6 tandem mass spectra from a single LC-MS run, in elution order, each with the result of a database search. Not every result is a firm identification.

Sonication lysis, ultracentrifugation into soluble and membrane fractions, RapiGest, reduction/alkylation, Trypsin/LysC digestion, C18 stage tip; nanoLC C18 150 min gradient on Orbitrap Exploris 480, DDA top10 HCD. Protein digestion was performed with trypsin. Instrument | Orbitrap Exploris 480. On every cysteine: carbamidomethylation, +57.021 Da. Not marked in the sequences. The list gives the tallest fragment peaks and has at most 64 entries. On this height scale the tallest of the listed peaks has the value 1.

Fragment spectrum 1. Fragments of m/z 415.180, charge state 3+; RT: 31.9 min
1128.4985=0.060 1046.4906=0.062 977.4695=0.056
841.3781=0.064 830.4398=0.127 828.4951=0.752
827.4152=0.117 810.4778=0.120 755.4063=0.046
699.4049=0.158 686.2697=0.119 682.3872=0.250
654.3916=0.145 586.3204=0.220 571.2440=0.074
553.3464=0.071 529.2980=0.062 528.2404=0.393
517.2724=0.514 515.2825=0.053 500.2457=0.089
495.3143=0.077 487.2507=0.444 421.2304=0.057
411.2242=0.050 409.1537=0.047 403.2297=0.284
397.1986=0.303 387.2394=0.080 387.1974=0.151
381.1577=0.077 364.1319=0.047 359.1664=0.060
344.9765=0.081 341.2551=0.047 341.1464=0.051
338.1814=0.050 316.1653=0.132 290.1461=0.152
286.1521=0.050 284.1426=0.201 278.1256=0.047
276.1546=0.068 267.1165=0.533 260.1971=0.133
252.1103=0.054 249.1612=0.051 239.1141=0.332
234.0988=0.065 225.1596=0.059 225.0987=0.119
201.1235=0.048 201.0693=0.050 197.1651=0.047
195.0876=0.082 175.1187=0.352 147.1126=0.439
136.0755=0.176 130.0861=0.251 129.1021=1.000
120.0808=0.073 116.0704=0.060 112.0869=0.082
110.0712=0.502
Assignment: DSRPDDM[Oxidation]YTK
Match confidence: 0.90
Also possible: -
Cleavages seen: 6 of 9
Cleavage: one end was not made by the enzyme
Ions assigned: imm. R-NH3 (112.0869); y2-NH3++ (116.0704); y1-H2O+ (129.1021); y1-NH3+ (130.0861); imm. Y (136.0755); y1+ (147.1126); b3+ (359.1664); y3+ (411.2242); b5+ (571.2440); b6+ (686.2697); y8-CH4SO+ (977.4695); y9+ (1128.4985)

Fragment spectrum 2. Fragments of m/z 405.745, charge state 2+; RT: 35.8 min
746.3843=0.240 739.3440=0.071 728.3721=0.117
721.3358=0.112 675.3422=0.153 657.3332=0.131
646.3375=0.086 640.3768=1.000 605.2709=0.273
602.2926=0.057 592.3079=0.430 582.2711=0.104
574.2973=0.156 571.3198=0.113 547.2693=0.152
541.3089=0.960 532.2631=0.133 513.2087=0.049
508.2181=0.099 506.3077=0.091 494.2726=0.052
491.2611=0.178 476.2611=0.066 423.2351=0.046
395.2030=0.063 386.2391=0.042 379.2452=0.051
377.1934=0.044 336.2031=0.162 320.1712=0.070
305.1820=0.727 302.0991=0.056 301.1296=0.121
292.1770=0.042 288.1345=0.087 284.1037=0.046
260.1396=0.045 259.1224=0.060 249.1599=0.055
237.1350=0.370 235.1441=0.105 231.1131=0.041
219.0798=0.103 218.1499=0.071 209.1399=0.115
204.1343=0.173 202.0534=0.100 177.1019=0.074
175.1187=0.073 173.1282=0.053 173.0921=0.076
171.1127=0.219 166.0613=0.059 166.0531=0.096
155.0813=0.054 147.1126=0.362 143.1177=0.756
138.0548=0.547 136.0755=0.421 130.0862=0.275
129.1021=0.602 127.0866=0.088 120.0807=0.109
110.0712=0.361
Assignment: GIVHVSAK
Match confidence: 0.95
Also possible: -
Cleavages seen: 5 of 7
Cleavage: one end was not made by the enzyme
Ions assigned: imm. H (110.0712); y1-H2O+ (129.1021); y1-NH3+ (130.0862); a2+ (143.1177); y1+ (147.1126); b2+ (171.1127); int(VH-CO) (209.1399); y2+ (218.1499); int(VH) (237.1350); y3+ (305.1820); int(VHV) (336.2031); y4-H2O+ (386.2391); int(HVSA) (395.2030); int(VHVS) (423.2351); b5+ (506.3077); y5+ (541.3089); y6+ (640.3768)

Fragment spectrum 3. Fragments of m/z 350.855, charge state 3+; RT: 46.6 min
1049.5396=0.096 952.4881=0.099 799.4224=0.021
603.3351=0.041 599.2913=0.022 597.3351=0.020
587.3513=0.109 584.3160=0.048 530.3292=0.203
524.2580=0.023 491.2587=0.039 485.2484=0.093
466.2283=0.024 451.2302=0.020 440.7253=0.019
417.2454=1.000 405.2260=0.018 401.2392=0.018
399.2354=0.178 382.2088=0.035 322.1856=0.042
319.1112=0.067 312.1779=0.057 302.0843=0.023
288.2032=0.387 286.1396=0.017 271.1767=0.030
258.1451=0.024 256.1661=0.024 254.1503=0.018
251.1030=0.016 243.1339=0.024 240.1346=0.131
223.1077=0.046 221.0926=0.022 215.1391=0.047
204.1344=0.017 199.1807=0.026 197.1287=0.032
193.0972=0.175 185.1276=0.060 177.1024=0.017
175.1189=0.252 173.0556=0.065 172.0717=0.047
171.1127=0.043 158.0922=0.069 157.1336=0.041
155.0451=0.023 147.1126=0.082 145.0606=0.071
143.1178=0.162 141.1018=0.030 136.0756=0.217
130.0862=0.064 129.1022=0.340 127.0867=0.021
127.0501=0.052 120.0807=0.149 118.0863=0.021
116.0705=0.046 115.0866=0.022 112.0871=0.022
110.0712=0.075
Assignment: unassigned

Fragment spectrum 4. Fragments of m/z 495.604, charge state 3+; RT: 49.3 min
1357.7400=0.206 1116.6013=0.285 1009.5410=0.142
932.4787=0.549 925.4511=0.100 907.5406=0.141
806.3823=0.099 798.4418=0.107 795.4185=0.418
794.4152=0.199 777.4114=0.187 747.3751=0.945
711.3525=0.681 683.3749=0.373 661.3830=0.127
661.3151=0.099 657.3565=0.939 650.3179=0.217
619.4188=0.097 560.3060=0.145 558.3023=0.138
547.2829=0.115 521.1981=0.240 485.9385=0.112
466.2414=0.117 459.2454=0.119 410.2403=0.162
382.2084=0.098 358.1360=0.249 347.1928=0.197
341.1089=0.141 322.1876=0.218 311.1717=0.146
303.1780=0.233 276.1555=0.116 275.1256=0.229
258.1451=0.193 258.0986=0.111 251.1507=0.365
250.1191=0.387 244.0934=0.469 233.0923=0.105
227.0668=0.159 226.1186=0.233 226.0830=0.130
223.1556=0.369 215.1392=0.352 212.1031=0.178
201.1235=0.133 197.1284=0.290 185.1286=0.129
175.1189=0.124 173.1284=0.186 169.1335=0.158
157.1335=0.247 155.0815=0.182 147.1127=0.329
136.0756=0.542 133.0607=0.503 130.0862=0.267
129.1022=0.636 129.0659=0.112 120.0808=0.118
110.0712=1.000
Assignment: HLPVIVDPSHGTGR
Match confidence: 0.35
Also possible: ISVKDNGIGIPEDK, 0.20; another sequence or form, 0.45
Ions assigned for the first candidate: imm. H (110.0712); y1+ (175.1189); a2+ (223.1556); b2+ (251.1507); y11-H2O++ (560.3060); y7+ (711.3525); y9+ (925.4511)

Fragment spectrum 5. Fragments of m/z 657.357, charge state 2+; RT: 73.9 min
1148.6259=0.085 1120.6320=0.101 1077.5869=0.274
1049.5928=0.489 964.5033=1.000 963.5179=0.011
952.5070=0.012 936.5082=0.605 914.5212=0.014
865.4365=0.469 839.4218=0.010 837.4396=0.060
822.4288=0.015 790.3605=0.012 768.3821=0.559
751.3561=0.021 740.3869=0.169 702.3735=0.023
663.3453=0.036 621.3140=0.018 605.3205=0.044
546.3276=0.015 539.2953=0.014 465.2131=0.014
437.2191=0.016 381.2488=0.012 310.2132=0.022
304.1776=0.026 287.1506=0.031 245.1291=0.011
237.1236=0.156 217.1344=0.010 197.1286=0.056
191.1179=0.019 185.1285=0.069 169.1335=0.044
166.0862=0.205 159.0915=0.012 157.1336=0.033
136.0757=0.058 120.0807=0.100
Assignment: FRPFGYPVIAF
Match confidence: 0.99
Also possible: -
Cleavages seen: 7 of 10
Cleavage: one end was not made by the enzyme
Ions assigned: imm. F (120.0807); imm. Y (136.0757); int(IA-CO) (157.1336); y1+ (166.0862); int(PV-CO) (169.1335); int(IA) (185.1285); int(PV) (197.1286); int(PF-CO) (217.1344); y2+ (237.1236); int(PF) (245.1291); b2-NH3+ (287.1506); b2+ (304.1776); int(PVI) (310.2132); int(PVIA) (381.2488); int(PFGY) (465.2131); b9++ (539.2953); y5+ (546.3276); b5+ (605.3205); a6+ (740.3869); b6-NH3+ (751.3561); b6+ (768.3821); a7+ (837.4396); b7+ (865.4365); a8+ (936.5082); b8+ (964.5033); a9+ (1049.5928); b9+ (1077.5869); a10+ (1120.6320); b10+ (1148.6259)

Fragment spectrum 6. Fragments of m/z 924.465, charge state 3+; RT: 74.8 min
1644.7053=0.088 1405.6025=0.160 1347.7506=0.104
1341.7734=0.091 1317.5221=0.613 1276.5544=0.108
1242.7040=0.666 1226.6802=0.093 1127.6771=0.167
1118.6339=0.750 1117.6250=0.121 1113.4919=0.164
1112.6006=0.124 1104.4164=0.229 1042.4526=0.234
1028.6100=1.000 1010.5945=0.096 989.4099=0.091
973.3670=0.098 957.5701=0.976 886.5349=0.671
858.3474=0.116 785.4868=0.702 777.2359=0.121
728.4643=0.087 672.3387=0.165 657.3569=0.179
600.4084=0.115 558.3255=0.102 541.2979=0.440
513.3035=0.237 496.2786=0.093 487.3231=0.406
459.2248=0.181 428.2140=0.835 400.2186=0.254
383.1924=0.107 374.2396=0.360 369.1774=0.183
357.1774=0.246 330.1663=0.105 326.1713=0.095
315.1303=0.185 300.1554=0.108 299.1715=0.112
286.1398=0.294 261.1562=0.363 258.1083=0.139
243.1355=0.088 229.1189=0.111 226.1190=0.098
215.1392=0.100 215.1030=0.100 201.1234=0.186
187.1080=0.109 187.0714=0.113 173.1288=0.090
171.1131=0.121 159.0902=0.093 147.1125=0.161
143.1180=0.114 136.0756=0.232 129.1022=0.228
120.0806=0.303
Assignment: GLDAAIMDANDDDLVDVAATGQILLNK
Match confidence: 0.99
Also possible: -
Cleavages seen: 20 of 26
Cleavage: one end was not made by the enzyme
Ions assigned: y1-H2O+ (129.1022); a2+ (143.1180); y1+ (147.1125); b2+ (171.1131); int(DA) (187.0714); int(VD-CO) (187.1080); int(LD-CO) (201.1234); int(VD) (215.1030); int(LD) (229.1189); int(DAA) (258.1083); y2+ (261.1562); b3+ (286.1398); int(GQI) (299.1715); int(LDA) (300.1554); b4+ (357.1774); y3+ (374.2396); a5+ (400.2186); b5+ (428.2140); y4+ (487.3231); a6+ (513.3035); b6+ (541.2979); y5+ (600.4084); b7+ (672.3387); y6+ (728.4643); y7+ (785.4868); y8+ (886.5349); y9+ (957.5701); y10-H2O+ (1010.5945); y10+ (1028.6100); y11+ (1127.6771); y12+ (1242.7040); b13+ (1317.5221); y13+ (1341.7734); b16+ (1644.7053)